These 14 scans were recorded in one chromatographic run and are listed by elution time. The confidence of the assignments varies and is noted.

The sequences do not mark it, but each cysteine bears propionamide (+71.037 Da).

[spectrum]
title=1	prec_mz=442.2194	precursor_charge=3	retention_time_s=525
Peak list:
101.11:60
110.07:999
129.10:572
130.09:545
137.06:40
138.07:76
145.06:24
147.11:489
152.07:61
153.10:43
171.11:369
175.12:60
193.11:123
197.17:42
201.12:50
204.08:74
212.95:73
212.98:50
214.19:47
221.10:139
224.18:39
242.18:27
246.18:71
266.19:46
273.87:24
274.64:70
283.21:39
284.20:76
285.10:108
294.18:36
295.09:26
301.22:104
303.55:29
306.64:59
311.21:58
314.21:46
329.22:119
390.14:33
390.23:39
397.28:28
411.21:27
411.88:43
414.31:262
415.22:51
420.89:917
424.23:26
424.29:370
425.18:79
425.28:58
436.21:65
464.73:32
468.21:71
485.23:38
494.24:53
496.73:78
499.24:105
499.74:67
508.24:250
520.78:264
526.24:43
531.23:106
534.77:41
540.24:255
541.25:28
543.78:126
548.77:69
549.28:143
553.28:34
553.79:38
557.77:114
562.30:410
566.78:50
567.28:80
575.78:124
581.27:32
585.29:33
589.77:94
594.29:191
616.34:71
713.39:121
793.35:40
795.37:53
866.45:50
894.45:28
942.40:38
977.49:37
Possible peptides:
  HM(ox)GNRPPEGSVK, probability 0.99
Modifications: oxidation on M2; Mass error: +0.8 ppm; Share of listed intensity explained: 57%; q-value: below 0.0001; From protein: Acyl-coenzyme A thioesterase 13 (ACOT13, F6QGE6)
Fragment ions:
imm K: 101.11
imm H: 110.07
y1-H2O: 129.10
y1-NH3: 130.09
y1: 147.11
b2-CH4SO: 221.10
y2: 246.18
b2: 285.10
b5^2: 306.64
y4: 390.23
parent-CH4SO^3: 420.89
parent-H2O^3: 436.21
b8^2: 468.21
b9^2: 496.73
y10^2: 520.78
b10-H2O^2: 531.23
b10^2: 540.24
y11-CH4SO^2: 562.30
internal PPEGSV: 567.28
b11-NH3^2: 581.27
y11-H2O^2: 585.29
b11^2: 589.77
y11^2: 594.29
y6: 616.34
y7: 713.39

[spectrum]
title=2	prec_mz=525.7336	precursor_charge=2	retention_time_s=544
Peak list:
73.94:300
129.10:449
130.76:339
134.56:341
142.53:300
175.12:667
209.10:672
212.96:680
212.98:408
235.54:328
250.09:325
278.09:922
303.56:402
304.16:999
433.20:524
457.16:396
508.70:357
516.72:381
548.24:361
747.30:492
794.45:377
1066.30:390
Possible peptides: unassigned

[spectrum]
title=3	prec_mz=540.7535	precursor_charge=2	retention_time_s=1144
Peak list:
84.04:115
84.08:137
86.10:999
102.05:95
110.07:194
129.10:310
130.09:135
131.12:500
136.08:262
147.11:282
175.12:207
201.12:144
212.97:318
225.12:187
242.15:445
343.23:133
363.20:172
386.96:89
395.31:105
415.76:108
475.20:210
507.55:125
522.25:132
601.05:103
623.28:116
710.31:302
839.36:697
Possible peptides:
  LQESMETSR, probability 0.95
Modifications: none; Mass error: +0.7 ppm; Share of listed intensity explained: 54%; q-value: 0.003; From protein: Double-strand-break repair protein rad21 homolog (RAD21, Q3SWX9)
Fragment ions:
imm E-H2O: 84.04
imm L/I: 86.10
imm E: 102.05
y1: 175.12
b2-NH3: 225.12
b2: 242.15
y3: 363.20
y8-H2O^2: 475.20
y5: 623.28
y6: 710.31
y7: 839.36

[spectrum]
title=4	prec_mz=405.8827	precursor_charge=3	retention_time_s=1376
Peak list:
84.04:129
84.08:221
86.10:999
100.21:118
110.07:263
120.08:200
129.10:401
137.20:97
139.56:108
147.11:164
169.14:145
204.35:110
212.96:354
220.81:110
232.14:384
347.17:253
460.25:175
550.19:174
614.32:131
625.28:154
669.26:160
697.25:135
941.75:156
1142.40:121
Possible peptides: no confident match

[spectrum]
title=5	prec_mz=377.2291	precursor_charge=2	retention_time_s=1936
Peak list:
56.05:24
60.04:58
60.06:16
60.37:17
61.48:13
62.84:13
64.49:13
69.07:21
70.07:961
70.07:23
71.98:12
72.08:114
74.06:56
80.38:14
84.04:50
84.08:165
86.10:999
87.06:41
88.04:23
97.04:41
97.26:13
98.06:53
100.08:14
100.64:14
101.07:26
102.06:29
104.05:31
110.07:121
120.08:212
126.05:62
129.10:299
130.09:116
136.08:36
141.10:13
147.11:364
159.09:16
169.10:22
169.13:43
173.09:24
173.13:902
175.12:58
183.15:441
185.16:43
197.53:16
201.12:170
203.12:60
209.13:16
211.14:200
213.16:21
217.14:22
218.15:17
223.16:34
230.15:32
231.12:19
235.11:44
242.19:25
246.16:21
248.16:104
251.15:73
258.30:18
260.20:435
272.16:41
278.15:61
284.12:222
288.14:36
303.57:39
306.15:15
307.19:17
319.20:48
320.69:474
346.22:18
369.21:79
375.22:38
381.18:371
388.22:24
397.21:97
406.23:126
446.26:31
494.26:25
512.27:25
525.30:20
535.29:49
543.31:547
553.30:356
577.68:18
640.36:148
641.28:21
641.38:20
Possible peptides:
  LPPADLK, probability 0.90
Modifications: none; Mass error: +0.5 ppm; Share of listed intensity explained: 61%; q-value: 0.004; From protein: Solute carrier family 22 member 1 (SLC22A1, A7MBE0)
Fragment ions:
imm P: 70.07
imm K-NH3: 84.08
imm L/I: 86.10
imm D: 88.04
y1-H2O: 129.10
y1-NH3: 130.09
internal PA-CO: 141.10
y1: 147.11
internal PA: 169.10
a2: 183.15
b2: 211.14
y2-H2O: 242.19
y2: 260.20
y5^2: 272.16
internal PAD: 284.12
y6^2: 320.69
y3: 375.22
internal PPAD: 381.18
internal PADL: 397.21
y4: 446.26
b5: 494.26
y5-H2O: 525.30
y5: 543.31
y6: 640.36

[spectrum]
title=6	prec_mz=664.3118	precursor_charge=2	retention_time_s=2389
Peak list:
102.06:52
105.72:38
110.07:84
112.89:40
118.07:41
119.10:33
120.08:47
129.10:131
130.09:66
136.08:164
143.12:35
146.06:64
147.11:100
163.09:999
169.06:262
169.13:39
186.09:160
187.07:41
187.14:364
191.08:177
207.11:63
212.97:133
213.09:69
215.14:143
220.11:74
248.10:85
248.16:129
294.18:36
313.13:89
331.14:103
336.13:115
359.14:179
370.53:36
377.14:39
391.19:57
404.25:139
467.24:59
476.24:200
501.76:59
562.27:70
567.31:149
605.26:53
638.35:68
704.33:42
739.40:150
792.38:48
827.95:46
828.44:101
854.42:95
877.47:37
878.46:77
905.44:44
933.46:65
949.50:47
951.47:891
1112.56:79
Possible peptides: not identified

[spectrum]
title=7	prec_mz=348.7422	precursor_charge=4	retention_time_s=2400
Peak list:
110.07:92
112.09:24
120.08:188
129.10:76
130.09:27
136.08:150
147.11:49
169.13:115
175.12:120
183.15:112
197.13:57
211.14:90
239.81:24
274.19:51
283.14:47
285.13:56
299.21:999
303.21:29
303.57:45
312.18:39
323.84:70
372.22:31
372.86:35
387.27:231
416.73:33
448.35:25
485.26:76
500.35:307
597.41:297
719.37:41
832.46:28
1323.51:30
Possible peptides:
  RPSLVLLLLLVR, probability 0.80
Fragment ions:
imm R-NH3: 112.09
y1: 175.12
y2: 274.19
y3: 387.27
y4: 500.35

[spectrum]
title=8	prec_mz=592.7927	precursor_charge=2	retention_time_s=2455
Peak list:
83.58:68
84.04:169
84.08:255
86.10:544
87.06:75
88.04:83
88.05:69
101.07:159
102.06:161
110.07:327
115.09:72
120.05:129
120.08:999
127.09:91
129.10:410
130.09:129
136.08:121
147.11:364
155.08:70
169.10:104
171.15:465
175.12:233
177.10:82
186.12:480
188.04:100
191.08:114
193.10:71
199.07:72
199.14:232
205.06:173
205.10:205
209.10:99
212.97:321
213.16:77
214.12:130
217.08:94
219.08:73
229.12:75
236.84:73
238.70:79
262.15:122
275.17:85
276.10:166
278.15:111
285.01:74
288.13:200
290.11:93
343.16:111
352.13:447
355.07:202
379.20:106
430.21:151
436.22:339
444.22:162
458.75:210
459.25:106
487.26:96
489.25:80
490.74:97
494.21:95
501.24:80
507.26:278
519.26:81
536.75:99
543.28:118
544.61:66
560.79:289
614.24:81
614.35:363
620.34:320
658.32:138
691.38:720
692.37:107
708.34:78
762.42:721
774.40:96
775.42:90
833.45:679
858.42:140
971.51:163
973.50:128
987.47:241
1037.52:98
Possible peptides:
  FGM(ox)AAALAGTMK, probability 0.99
Modifications: oxidation on M3; Mass error: -1.8 ppm; Share of listed intensity explained: 56%; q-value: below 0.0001; From protein: Very long-chain specific acyl-CoA dehydrogenase, mitochondrial (ACADVL, P48818)
Fragment ions:
imm K-NH3: 84.08
imm L/I: 86.10
imm F: 120.08
y1-H2O: 129.10
y1-NH3: 130.09
y1: 147.11
a2: 177.10
internal M(ox)A-CO: 191.08
internal GM(ox): 205.06
b2: 205.10
internal AAA: 214.12
internal M(ox)A: 219.08
internal GM(ox)A: 276.10
y2: 278.15
b3-CH4SO: 288.13
internal M(ox)AA: 290.11
b3: 352.13
y3: 379.20
b5-CH4SO: 430.21
y4: 436.22
y10-CH4SO^2: 458.75
y11-CH4SO^2: 487.26
y5-H2O: 489.25
y10^2: 490.74
b5: 494.21
y5: 507.26
y11^2: 519.26
parent-CH4SO^2: 560.79
y6: 620.34
y7: 691.38
y8: 762.42
y9: 833.45
y11: 1037.52

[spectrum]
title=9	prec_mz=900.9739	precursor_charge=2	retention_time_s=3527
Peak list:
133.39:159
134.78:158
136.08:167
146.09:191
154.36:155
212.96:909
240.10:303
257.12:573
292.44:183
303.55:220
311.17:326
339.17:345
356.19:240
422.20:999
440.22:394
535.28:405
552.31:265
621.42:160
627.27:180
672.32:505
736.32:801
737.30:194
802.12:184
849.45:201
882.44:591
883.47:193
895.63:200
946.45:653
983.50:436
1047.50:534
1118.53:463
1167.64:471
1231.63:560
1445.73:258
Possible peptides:
  QQVTILATPLPEESM(ox)K, probability 0.90
Modifications: oxidation on M15; Mass error: -0.4 ppm; Share of listed intensity explained: 48%; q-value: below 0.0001; From protein: Syntaxin-4 (STX4, Q3SWZ3)
Fragment ions:
b2-NH3: 240.10
b2: 257.12
b3-NH3: 339.17
b3: 356.19
b4-NH3: 440.22
b5-H2O: 552.31
y6-CH4SO: 672.32
y6: 736.32
y8: 946.45
y9-CH4SO: 983.50
y9: 1047.50
y10: 1118.53
y11: 1231.63

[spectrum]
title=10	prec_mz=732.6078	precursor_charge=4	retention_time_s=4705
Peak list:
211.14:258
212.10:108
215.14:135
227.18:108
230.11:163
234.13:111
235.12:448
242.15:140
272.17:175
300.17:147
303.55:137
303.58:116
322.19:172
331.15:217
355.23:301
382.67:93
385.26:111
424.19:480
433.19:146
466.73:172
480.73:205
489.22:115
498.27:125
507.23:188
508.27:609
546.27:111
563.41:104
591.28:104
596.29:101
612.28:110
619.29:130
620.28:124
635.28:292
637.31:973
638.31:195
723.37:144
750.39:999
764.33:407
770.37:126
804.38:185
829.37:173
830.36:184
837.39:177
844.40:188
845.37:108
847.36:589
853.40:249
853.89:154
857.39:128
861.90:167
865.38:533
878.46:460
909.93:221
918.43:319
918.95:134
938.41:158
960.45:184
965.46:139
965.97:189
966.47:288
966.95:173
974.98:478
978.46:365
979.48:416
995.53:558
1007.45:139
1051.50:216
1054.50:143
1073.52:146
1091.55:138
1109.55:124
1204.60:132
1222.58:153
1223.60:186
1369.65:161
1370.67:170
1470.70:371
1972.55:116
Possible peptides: not identified

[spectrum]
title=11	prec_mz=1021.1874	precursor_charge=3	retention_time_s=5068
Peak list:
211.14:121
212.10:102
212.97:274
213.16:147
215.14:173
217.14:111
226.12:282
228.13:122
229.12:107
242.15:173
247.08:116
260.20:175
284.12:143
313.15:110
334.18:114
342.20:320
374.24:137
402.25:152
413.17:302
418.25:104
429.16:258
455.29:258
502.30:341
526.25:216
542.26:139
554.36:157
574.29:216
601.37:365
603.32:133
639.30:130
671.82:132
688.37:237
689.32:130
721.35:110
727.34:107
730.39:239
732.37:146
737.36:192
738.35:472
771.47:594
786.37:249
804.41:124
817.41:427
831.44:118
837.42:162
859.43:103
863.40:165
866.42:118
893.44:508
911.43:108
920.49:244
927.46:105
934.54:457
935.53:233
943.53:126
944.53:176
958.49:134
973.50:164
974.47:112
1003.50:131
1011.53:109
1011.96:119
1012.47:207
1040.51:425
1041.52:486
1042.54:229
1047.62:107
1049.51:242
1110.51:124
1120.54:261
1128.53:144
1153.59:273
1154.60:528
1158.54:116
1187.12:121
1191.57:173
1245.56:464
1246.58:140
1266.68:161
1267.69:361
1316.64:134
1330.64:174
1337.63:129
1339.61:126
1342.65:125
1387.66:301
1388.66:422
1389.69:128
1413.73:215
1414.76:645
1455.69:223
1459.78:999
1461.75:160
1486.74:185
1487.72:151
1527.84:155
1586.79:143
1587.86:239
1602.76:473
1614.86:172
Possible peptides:
  KMDVTIEPSEDPLFPADELYGIVGANLK, probability 0.90
Modifications: none; Mass error: +1.2 ppm; Share of listed intensity explained: 30%; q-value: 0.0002; From protein: Methylcrotonoyl-CoA carboxylase beta chain, mitochondrial (MCCC2, E1BPP6)
Fragment ions:
internal VGA: 228.13
y2: 260.20
internal PAD: 284.12
internal LYG: 334.18
y3: 374.24
internal PADE: 413.17
internal PSED: 429.16
y5: 502.30
internal PADEL: 526.25
y6: 601.37
b12^2: 671.82
b6: 688.37
y14^2: 730.39
y8: 771.47
b7: 817.41
y9: 934.54
y10: 1047.62
b11: 1245.56
b13: 1455.69
y14: 1459.78
b14: 1602.76

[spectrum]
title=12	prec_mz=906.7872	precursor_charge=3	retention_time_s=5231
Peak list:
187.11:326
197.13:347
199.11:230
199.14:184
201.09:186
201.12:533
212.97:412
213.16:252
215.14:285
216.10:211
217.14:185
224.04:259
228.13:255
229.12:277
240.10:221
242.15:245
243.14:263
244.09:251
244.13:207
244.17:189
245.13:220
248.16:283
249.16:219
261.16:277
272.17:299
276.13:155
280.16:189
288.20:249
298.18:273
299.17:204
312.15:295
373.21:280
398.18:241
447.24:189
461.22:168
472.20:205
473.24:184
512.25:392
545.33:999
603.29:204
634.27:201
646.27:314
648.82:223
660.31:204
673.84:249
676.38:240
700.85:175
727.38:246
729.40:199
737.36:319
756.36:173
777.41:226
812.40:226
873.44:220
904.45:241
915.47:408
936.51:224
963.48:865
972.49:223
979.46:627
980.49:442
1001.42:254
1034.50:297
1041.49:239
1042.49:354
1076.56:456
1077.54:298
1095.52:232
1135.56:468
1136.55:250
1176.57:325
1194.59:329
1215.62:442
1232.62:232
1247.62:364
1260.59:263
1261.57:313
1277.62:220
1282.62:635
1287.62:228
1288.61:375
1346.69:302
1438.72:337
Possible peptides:
  GLQVVEHACSVTSLM(ox)LGETMPSITK, probability 0.90
Modifications: oxidation on M15; Mass error: -1.5 ppm; Share of listed intensity explained: 23%; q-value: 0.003; From protein: Methylmalonate-semialdehyde/malonate-semialdehyde dehydrogenase [acylating], mitochondrial (ALDH6A1, F1N7K8)
Fragment ions:
y2: 248.16
internal PSI-H2O: 280.16
internal PSI: 298.18
b3: 299.17
b7-H2O^2: 373.21
y9-H2O^2: 473.24
y5: 545.33
y11-H2O^2: 603.29
y6: 676.38
y7: 777.41
y9: 963.48
y10: 1076.56
b10: 1095.52
b11-H2O: 1176.57
b11: 1194.59
b12-H2O: 1277.62

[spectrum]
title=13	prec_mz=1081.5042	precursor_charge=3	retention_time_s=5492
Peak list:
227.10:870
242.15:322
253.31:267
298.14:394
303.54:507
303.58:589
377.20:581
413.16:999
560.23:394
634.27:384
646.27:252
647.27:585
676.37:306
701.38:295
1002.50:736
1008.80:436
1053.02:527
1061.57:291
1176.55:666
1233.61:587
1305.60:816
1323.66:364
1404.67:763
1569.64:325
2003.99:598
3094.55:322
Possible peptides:
  SMPEADFSSWTPLEFLVETFHDWITEK, probability 0.90
Modifications: none; Mass error: -1.4 ppm; Share of listed intensity explained: 55%; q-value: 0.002; From protein: Dihydropteridine reductase (QDPR, Q3T0Z7)
Fragment ions:
internal PEA: 298.14
y3: 377.20
internal PEAD: 413.16
internal PEADF: 560.23
y5: 676.37
y16^2: 1002.50
y25^3: 1008.80
y17^2: 1053.02
y9: 1176.55
y10: 1305.60
y11: 1404.67
y16: 2003.99

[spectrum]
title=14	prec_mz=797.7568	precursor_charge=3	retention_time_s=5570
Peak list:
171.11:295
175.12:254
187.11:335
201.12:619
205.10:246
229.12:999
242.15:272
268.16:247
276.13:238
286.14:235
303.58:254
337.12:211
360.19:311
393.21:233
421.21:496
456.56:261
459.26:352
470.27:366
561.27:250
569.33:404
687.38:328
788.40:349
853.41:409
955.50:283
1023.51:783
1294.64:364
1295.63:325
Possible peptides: not identified

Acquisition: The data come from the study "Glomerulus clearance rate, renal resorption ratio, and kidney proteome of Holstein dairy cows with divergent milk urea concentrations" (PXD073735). The sample was taken from Bos taurus. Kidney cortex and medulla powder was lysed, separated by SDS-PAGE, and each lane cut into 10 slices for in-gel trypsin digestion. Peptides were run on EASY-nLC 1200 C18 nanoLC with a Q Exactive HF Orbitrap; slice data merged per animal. Sample conditions: strain: German Holstein; material: kidney cortex and medulla; medium: total mixed ration, 15% crude protein. Digest: trypsin. The instrument used was Q Exactive HF.